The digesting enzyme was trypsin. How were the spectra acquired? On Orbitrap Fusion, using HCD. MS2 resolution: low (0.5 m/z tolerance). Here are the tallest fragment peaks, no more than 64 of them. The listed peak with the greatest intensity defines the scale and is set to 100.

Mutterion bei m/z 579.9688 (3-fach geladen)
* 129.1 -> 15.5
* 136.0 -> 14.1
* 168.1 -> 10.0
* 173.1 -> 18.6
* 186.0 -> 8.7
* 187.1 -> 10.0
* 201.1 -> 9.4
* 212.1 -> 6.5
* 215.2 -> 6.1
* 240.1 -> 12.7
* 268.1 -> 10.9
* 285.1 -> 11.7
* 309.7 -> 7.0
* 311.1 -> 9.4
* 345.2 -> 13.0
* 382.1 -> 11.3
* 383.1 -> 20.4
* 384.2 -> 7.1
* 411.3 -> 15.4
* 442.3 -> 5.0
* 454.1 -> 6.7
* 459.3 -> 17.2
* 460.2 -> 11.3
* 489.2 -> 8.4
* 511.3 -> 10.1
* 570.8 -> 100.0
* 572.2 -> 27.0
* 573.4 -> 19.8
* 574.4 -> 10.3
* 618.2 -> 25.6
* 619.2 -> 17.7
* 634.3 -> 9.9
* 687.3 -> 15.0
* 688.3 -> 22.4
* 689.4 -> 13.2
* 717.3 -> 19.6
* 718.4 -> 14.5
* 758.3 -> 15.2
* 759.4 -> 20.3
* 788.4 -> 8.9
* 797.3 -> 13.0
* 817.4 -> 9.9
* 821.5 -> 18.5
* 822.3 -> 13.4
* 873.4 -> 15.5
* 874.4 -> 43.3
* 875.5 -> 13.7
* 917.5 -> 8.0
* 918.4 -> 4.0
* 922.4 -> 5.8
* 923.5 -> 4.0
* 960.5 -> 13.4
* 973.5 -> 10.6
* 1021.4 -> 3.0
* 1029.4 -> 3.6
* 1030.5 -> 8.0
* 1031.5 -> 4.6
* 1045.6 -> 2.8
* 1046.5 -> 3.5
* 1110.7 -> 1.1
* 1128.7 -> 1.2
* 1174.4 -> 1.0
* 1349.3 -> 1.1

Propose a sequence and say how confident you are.
  RGFQEVVTPNVYNSK (99%)

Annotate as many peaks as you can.
821.5 -> y7; 411.3 -> y7²⁺; 922.4 -> y8; 1021.4 -> y9; 489.2 -> b4; 618.2 -> b5; 309.7 -> b5²⁺; 717.3 -> b6; 917.5 -> b8; 459.3 -> b8²⁺; 1128.7 -> b10; 186.0 -> a2; 129.1 -> a1 or y1-H2O; 511.3 -> y4 or y9²⁺; 136.0 -> imm. Y; 918.4 -> b8 13C; 923.5 -> y8 13C

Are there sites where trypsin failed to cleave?
1 missed: after R1.